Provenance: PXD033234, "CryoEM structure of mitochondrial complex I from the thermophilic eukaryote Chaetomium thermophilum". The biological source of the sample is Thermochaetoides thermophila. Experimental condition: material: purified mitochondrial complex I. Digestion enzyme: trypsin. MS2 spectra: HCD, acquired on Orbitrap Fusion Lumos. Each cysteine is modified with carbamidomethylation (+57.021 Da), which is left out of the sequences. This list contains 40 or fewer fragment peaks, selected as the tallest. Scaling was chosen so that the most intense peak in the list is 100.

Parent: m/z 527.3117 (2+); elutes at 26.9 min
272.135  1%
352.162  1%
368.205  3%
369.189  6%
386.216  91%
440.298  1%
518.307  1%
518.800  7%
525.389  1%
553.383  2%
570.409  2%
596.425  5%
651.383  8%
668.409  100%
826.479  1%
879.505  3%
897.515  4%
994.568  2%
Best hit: RALVIDPNR
Estimated probability: 0.99
Modified residues: none; Chemical formula: C45H80N16O13; Precursor error: -0.2 ppm; Share of listed intensity explained: 96%; Backbone bonds with an ion: 6 of 8; From protein: NADH-ubiquinone oxidoreductase-like protein (CTHT_0063510, G0SEF0); Protein's organism: Chaetomium thermophilum; Precursor neutral mass: 1052.609 Da; Stretches of unproven order: L3-V4, P7-N8
Fragment ions:
- 272.14: y(2)-NH3
- 368.21: y(3)-H2O
- 369.19: y(3)-NH3
- 386.22: y(3)
- 440.30: b(4)
- 518.31: prec-H2O^2
- 518.80: prec-NH3^2
- 525.39: a(5)
- 553.38: b(5)
- 651.38: b(6)-NH3
- 668.41: b(6)
- 826.48: y(7)
- 879.51: b(8)
- 897.52: y(8)